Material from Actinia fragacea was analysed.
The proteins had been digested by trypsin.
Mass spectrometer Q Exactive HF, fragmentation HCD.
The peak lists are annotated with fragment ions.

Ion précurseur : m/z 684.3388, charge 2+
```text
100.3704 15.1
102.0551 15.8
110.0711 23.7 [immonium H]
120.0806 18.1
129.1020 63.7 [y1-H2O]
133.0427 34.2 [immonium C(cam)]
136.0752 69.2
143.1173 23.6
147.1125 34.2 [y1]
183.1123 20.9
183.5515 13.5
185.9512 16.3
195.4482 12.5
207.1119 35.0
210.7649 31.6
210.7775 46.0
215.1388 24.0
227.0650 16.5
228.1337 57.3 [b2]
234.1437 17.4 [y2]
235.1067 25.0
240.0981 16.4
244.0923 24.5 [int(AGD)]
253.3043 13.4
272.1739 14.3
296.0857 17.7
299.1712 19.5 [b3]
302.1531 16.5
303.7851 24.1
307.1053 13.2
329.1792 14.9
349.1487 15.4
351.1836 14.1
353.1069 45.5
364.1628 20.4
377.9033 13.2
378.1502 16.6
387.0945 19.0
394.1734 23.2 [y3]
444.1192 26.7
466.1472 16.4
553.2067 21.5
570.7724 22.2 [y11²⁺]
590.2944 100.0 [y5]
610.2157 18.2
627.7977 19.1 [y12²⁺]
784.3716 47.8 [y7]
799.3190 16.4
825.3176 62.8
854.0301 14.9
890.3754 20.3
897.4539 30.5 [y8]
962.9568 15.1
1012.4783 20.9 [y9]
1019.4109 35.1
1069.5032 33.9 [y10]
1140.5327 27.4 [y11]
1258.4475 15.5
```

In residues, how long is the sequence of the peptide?
The peptide has 13 residues.

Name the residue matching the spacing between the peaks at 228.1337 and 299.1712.
Subtraction gives 71.0375, which matches the residue mass of alanine (A) (71.0371).

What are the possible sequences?
LNAGDIGHPVC(+57.02)SK 0.99

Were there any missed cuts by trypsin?
Zero missed sites.

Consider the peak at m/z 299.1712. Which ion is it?
m/z 299.1712 is b3: the first 3 residues (LNA), charge 1+.